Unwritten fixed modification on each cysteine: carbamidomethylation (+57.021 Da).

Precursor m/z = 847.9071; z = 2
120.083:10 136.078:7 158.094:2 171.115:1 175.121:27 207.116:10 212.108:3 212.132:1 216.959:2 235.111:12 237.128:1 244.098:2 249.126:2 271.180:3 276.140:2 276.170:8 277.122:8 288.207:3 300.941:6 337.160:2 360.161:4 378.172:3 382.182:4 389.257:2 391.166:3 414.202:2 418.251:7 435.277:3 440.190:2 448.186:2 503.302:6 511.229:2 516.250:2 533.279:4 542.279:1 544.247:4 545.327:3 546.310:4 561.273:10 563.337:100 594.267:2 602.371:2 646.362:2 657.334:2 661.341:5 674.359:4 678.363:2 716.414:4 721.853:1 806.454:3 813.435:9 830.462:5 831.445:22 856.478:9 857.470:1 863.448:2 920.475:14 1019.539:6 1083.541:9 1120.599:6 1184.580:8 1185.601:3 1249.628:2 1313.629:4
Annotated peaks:
y1: 175.121
y2: 276.170
y3: 389.257
y4: 503.302
y5: 602.371
y6: 716.414
y7: 863.448
y8: 920.475
y9: 1083.541
y9 2+: 542.279
y10: 1184.580
y11: 1313.629
b2: 235.111
b3: 382.182
b4: 511.229
y1-NH3: 158.094
y8-CH4SO: 856.478
y9-CH4SO: 1019.539
y11-CH4SO: 1249.628
y12-H2O 2+: 721.853
b5-H2O: 594.267
a2: 207.116
internal FET-H2O: 360.161
internal FET: 378.172
internal YFE: 440.190
imm F: 120.083
imm Y: 136.078
Peptide: AYFETYGM(+15.99)NVNITR (near certain)
Chemical formula: C75H111N19O24S
Monoisotopic mass: 1693.7770 Da
Precursor error: +13.4 ppm
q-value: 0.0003
From protein: dTDP-glucose 4,6-dehydratase (rfbB, A0AAW9K6B7)
Species: Carnobacterium maltaromaticum
Observed mass: 1693.800 Da
Order taken from the database: A1-Y2

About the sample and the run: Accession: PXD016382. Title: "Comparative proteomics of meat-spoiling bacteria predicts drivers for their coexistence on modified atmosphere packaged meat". Sample conditions: material: bacterial cells; medium: meat simulation medium; time: exponential growth phase. Peptides were produced with trypsin as the protease. Precursors were fragmented using HCD; instrument: Q Exactive HF-X.